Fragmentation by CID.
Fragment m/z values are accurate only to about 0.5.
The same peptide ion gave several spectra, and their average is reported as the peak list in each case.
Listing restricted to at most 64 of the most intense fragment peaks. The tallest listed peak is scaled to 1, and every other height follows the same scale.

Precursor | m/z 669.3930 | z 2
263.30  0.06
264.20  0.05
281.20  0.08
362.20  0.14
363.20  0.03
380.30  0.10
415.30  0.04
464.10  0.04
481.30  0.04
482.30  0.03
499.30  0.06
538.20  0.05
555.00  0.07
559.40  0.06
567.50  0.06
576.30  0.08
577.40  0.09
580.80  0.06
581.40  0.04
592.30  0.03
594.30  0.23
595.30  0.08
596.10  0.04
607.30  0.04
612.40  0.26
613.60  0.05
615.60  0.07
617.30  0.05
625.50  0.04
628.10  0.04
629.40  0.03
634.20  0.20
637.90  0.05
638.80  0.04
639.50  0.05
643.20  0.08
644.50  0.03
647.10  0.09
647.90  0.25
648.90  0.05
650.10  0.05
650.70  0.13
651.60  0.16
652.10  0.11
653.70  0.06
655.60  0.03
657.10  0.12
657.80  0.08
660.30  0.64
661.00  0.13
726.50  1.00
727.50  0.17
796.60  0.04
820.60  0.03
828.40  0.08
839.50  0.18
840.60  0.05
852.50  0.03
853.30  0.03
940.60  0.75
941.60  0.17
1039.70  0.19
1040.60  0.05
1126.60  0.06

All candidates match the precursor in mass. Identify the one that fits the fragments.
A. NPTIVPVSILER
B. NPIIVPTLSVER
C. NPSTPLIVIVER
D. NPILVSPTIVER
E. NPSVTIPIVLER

Selected: E, NPSVTIPIVLER. b and y ion matches: 3 for A, 3 for B, 4 for C, 3 for D and 8 for E.

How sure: 0.99
Fragment matches: 281.20 = b3-18, 380.30 = b4-18, 481.30 = b5-18, 594.30 = b6-18, 629.40 = y5, 660.30 = precursor-18^2, 726.50 = y6, 727.50 = y6 isotope, 839.50 = y7, 840.60 = y7 isotope, 940.60 = y8, 941.60 = y8 isotope, 1039.70 = y9, 1040.60 = y9 isotope